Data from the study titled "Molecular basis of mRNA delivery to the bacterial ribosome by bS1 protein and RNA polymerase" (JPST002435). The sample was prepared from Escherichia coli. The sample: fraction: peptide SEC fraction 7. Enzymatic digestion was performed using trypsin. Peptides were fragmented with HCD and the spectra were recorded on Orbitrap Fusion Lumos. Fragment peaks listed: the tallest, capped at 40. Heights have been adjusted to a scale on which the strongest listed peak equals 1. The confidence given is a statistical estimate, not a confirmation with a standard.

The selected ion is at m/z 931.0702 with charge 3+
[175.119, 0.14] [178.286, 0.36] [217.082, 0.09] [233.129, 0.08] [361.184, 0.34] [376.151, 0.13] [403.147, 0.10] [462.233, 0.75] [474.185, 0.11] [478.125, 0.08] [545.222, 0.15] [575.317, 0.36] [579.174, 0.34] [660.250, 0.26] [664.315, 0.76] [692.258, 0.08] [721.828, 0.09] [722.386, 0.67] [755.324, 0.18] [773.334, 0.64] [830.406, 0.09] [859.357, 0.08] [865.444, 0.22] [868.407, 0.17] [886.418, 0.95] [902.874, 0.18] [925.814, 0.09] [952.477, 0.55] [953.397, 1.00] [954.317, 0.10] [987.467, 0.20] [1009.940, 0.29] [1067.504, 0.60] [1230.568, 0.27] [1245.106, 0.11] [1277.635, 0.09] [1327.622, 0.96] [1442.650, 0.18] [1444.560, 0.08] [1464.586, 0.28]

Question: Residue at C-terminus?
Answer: It is arginine (R).

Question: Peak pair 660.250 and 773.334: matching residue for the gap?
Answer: For a gap of 113.084, the match is leucine or isoleucine (L/I), with residue mass 113.084.

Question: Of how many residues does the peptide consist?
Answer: The peptide has 25 residues.

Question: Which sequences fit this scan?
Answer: TDADAADLITSDC[Carbamidomethyl]DPYDSE[Methyl]FITGER [probable]

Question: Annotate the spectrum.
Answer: y1 175.12; b2 217.08; y3 361.18; int(DPY) 376.15; b4 403.15; y4 462.23; b5 474.19; int(SDC[Carbamidomethyl]D) 478.13; b6 545.22; y5 575.32; b7 660.25; y11 2+ 664.32; y12 2+ 721.83; y6 722.39; b8-H2O 755.32; b8 773.33; y14 2+ 859.36; y7 865.44; b9-H2O 868.41; b9 886.42; y15 2+ 902.87; y8 952.48; y16 2+ 953.40; b10 987.47; y17 2+ 1009.94; y9 1067.50; y10 1230.57; y11 1327.62; y12 1442.65; b14 1464.59

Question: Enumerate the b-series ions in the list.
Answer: b2, b4, b5, b6, b7, b8, b9, b10 and b14.